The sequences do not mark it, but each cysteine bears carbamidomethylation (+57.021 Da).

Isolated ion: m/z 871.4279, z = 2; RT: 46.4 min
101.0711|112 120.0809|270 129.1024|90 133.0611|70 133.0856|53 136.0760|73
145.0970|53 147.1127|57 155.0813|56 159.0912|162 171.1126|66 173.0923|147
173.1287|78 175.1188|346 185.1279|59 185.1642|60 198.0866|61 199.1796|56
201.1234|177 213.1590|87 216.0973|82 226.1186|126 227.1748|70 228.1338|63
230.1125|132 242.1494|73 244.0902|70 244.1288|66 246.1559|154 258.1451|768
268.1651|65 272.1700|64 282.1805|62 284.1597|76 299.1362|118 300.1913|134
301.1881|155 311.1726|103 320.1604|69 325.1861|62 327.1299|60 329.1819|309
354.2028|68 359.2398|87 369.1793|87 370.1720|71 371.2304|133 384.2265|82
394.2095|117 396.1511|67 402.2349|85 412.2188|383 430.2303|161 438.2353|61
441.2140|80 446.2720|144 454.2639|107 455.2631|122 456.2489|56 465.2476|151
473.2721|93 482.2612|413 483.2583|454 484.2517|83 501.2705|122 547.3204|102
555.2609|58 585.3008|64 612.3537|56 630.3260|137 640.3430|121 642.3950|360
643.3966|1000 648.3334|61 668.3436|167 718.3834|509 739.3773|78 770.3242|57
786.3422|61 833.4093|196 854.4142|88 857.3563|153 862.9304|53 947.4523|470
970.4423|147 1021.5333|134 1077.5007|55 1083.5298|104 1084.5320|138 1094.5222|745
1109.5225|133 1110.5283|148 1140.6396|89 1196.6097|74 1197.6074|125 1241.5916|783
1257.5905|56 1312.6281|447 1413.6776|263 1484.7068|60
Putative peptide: SGLATAFFNDGNTSLAR
How sure: confident, 99%
Modified residues: none
Chemical formula: C75H116N22O26
Theoretical neutral mass: 1740.8431 Da
Share of listed intensity explained: 55%
Bonds covered: 13 of 16
Measured neutral mass: 1740.841 Da
Marked peaks:
m/z 175.1188: y1 +R
m/z 246.1559: y2 +A
m/z 359.2398: y3 +L
m/z 446.2720: y4 +S
m/z 547.3204: y5 +T
m/z 718.3834: y7 +GN
m/z 833.4093: y8 +D
m/z 947.4523: y9 +N
m/z 1094.5222: y10 +F
m/z 1241.5916: y11 +F
m/z 1312.6281: y12 +A
m/z 1413.6776: y13 +T
m/z 1484.7068: y14 +A
m/z 258.1451: b3 +SGL
m/z 329.1819: b4 +A
m/z 430.2303: b5 +T
m/z 501.2705: b6 +A
m/z 648.3334: b7 +F
m/z 1077.5007: y10-NH3
m/z 311.1726: b4-H2O
m/z 412.2188: b5-H2O
m/z 483.2583: b6-H2O
m/z 630.3260: b7-H2O
m/z 301.1881: a4
m/z 402.2349: a5
m/z 473.2721: a6
m/z 145.0970: internal AT-CO
m/z 155.0813: internal AT-H2O
m/z 171.1126: internal GL
m/z 173.0923: internal AT
m/z 173.1287: internal SL-CO
m/z 185.1279: internal LA
m/z 198.0866: internal NT-H2O
m/z 201.1234: internal SL
m/z 216.0973: internal NT
m/z 226.1186: internal ATA-H2O
m/z 242.1494: internal GLA
m/z 244.1288: internal ATA
m/z 320.1604: internal TAF
m/z 120.0809: imm F

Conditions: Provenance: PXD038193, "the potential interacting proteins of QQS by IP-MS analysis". The sample was sourced from Arabidopsis thaliana. Proteolytic enzyme: trypsin. Instrument = LTQ; fragmentation = HCD.